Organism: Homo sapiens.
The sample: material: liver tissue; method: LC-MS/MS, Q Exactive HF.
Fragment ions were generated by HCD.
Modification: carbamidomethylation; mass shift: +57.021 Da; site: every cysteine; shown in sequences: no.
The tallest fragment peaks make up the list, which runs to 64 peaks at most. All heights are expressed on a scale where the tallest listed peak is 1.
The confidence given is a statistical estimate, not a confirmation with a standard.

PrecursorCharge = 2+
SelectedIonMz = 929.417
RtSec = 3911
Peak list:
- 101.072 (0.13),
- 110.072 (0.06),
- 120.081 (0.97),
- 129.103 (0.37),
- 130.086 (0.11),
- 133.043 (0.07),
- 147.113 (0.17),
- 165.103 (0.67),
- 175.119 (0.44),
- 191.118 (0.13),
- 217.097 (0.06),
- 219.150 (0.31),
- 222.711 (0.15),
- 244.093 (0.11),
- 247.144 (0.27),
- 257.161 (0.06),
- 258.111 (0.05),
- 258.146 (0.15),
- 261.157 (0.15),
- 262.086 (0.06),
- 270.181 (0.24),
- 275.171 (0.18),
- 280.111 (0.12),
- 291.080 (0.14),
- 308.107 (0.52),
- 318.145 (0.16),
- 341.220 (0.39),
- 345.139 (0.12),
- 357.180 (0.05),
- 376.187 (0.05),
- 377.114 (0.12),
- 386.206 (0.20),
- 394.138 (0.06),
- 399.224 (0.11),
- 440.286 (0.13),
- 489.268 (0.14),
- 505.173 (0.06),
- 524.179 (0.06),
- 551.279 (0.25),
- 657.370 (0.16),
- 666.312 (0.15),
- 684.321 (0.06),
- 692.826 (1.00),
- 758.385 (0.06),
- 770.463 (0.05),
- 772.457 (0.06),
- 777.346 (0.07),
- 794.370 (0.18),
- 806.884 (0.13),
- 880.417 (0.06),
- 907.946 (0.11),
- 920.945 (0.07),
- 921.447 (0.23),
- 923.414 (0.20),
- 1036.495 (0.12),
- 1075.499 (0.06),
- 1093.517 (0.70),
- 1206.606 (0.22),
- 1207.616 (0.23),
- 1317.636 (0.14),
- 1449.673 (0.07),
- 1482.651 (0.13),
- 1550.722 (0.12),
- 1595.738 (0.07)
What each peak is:
  147.113 y1
  275.171 y2
  551.279 y4
  666.312 y5
  794.370 y6
  923.414 y7
  1036.495 y8
  1093.517 y9
  1206.606 y10
  1449.673 y12
  1550.722 y13
  308.107 b2
  524.179 b4
  129.103 y1-H2O
  130.086 y1-NH3
  257.161 y2-H2O
  258.146 y2-NH3
  386.206 y3-H2O
  777.346 y6-NH3
  1075.499 y9-H2O
  1317.636 y11-NH3
  280.111 a2
  345.139 internal TDQ
  357.180 internal DQL
  377.114 internal CTD
  505.173 internal CTDQ
  101.072 imm(Q)
  120.081 imm(F)
  133.043 imm(C(cam))
  1207.616 y10 isotope
Plausible peptides:
#1 FCTDQLGLEQDFEQK: 0.99
Mods: only the fixed ones
Bond coverage: 12 of 14
From protein: Rho GTPase-activating protein 35 (ARHGAP35, Q9NRY4)
Residues: 134-148
Protein's organism: Homo sapiens
Precursor neutral mass: 1856.819 Da